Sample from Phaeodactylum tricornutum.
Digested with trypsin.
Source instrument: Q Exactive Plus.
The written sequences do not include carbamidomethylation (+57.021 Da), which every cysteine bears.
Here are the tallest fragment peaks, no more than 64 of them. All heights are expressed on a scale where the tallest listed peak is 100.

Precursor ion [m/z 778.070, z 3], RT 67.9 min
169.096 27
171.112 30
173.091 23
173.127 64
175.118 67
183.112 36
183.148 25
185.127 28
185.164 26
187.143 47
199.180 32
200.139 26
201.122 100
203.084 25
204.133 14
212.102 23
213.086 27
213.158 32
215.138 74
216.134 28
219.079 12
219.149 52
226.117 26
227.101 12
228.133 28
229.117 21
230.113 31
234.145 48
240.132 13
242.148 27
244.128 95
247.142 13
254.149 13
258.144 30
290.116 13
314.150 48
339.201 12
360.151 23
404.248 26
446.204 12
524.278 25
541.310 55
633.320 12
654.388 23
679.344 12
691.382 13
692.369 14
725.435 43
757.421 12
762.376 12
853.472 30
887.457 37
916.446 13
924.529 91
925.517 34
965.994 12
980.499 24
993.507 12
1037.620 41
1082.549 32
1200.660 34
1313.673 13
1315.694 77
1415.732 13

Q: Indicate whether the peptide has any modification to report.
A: No, there is none to report.

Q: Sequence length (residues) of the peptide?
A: 23 amino acid residues.

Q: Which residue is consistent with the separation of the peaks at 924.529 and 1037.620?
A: A difference of 113.091 is observed; it matches leucine or isoleucine (L/I), residue mass 113.084.

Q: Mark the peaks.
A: 234.145: y2 | 404.248: y4 | 541.310: y5 | 654.388: y6 | 725.435: y7 | 853.472: y8 | 924.529: y9 | 1037.620: y10 | 1200.660: y11 | 1315.694: y12 | 887.457: y17²⁺ | 201.122: b2 | 216.134: y2-H2O | 524.278: y5-NH3 | 183.112: b2-H2O | 314.150: b3-H2O | 173.127: a2 | 171.112: internal AV | 185.127: internal IA | 203.084: internal MA | 219.079: internal SM | 228.133: internal AGV | 240.132: internal GVT-H2O | 258.144: internal GVT | 290.116: internal SMA | 360.151: internal TSGN

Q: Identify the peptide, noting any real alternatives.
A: ISMAGVTSGNVDYIAQAIHAVSK - firm

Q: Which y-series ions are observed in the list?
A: y2, y4, y5, y6, y7, y8, y9, y10, y11, y12 and y17.

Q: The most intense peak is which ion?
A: m/z 201.122 is due to b2, that is, the first 2 residues (IS), charge 1+.